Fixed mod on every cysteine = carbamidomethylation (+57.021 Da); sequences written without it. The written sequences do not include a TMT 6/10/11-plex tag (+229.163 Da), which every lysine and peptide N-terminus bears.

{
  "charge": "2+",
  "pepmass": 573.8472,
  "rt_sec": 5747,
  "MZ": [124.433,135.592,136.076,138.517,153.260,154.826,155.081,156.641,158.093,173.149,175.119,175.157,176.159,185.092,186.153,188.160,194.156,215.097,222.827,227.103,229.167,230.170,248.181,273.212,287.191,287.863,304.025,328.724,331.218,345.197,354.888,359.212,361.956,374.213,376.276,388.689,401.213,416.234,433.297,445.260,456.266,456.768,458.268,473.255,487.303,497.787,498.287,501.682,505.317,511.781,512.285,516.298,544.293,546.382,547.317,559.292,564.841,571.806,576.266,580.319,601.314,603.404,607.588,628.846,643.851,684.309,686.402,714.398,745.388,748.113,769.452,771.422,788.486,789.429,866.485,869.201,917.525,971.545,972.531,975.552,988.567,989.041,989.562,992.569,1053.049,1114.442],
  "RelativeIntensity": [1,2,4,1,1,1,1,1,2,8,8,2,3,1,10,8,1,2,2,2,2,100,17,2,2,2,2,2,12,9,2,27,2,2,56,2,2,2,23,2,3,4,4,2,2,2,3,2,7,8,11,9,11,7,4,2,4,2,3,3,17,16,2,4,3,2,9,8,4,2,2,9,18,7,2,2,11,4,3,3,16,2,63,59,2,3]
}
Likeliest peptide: EGQGLGK
Reliability: confident, 99%
Also possible: none found
Modifications: only the fixed ones
Molecular formula: C44[13C]8H89N11[15N]2O15
Monoisotopic mass: 1145.6810 Da
Precursor error: -1.0 ppm
Matched intensity: 47%
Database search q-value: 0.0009
Protein: Splicing factor 45 (RBM17, Q96I25)
Location: 250-256
Order taken from the database: none
Peak labels: 230.170 is whole tag | 376.276 is y1 | 359.212 is b1 | 433.297 is y2 | 788.486 is y6 | 601.314 is b4 | 603.404 is y4 | 331.218 is a1 | 544.293 is b3 | 516.298 is a3 | 686.402 is a5 | 771.422 is b6 | 714.398 is b5 | 546.382 is y3 | 564.841 is prec-H2O^2+ | 416.234 is b2

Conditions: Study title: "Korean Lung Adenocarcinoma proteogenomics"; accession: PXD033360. In terms of species, the sample is from Homo sapiens. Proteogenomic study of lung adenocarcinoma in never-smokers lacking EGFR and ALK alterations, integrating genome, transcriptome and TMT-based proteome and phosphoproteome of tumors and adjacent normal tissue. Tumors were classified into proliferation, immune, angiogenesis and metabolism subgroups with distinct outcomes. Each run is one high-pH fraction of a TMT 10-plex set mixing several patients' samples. Experimental condition: material: lung tissue; clinical group: never-smoker lung adenocarcinoma without EGFR or ALK alteration; extract: tryptic peptides, high-pH reversed-phase fraction, global proteome; fraction: 12. enzyme=trypsin. The fragmentation method was HCD, and the measurements were made on Q Exactive.